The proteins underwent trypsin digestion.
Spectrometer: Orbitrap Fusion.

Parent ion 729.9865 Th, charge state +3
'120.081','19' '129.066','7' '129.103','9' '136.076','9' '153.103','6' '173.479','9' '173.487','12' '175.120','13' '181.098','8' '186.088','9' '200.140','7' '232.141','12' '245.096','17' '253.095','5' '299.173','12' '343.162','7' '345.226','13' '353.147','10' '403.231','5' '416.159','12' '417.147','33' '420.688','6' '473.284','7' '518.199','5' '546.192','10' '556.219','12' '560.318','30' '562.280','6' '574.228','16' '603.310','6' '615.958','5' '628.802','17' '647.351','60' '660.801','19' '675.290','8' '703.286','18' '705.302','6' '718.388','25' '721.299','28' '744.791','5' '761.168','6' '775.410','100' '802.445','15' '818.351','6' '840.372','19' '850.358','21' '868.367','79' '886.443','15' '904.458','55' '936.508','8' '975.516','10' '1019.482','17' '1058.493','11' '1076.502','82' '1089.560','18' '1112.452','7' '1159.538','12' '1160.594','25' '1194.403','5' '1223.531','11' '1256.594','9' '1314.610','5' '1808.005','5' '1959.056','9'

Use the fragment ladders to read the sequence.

From precursor m/z 729.9865 and charge 3+, the neutral mass comes to 2186.938 Da.

In the y series, reading runs from the C-terminus and begins at water plus a proton (19.018):
y1 175.120: +156.102 = R
y2 232.141: +57.021 = G
y3 345.226: +113.085 = L/I
y4 473.284: +128.058 = Q
y5 560.318: +87.034 = S
y6 647.351: +87.033 = S
y7 718.388: +71.037 = A
y8 775.410: +57.022 = G
y9 904.458: +129.048 = E
y10 1019.482: +115.024 = D
y11 1076.502: +57.020 = G
y12 1223.531: +147.029 = M(+15.99)
From the last y ion to the whole peptide (MH+): 964.41 = an unassigned stretch

From a start of one proton (1.007), the b ions read from the N-terminal end:
b ion 416.159: +415.152 = an unassigned stretch
b ion 574.228: +158.069 = a gap that fits A + S, or G + T (order open)
b ion 721.299: +147.071 = F
b ion 868.367: +147.068 = F
b ion 1112.452: +244.085 = a gap that fits D + E, or M(+15.99) + P (order open)

Given the precursor mass, the b ion at 868.367 and the y ion at 1223.531 break bonds that are 97.05 apart: P

So far the sequence reads (415.152 Da)(158.069 Da)FFPM[Oxidation]GDEGASSQLGR, with masses in place of the unread parts. Any L could be I.

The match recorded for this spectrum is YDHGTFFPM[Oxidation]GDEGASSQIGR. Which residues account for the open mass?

YDH accounts for the 415.152 gap (calc. 415.149).
GT accounts for the 158.069 gap (calc. 158.069).
Its calculated mass is 2186.933 Da, and the precursor gives 2186.938.

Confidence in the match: confident
Marked peaks: 120.081 = imm(F) | 129.066 = internal GA | 136.076 = imm(Y) | 175.120 = y1 | 232.141 = y2 | 245.096 = internal PM[Oxidation] | 253.095 = internal DH | 299.173 = internal QIG | 345.226 = y3 | 416.159 = b3 | 417.147 = internal PM[Oxidation]GD | 473.284 = y4 | 546.192 = internal PM[Oxidation]GDE | 556.219 = b5-H2O | 560.318 = y5 | 574.228 = b5 | 628.802 = y13-CH4SO^2 | 647.351 = y6 | 660.801 = y13^2 | 703.286 = b6-H2O | 718.388 = y7 | 721.299 = b6 | 775.410 = y8 | 840.372 = a7 | 850.358 = b7-H2O | 868.367 = b7 | 886.443 = y9-H2O | 904.458 = y9 | 1019.482 = y10 | 1058.493 = y11-H2O | 1076.502 = y11 | 1112.452 = b9 | 1159.538 = y12-CH4SO | 1223.531 = y12 | 1256.594 = y13-CH4SO